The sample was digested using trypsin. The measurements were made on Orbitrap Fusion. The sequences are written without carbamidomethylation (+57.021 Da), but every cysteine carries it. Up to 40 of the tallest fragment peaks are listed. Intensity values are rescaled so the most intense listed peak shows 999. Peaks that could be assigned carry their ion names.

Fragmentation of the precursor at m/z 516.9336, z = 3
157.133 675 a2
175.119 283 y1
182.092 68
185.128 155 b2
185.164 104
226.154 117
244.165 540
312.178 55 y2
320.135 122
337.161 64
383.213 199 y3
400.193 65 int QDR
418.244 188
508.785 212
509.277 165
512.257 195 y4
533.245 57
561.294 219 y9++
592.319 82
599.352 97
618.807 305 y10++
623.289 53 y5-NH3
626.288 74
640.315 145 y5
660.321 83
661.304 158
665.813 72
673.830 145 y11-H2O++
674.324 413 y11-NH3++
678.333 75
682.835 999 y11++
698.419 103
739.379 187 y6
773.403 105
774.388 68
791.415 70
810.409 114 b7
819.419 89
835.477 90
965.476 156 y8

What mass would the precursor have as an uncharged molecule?
1547.779 Da, calculated as (m/z − 1.00728) × 3.

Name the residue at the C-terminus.
It is arginine (R).

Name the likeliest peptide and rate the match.
ALQDRPEVQEAHR 0.99
Probable second peptide in the scan: QAHVNAGLPK (2+), giving y2 244.165, b3 337.161, y6 599.352, b7 678.333, y7 698.419, b8 791.415, y8 835.477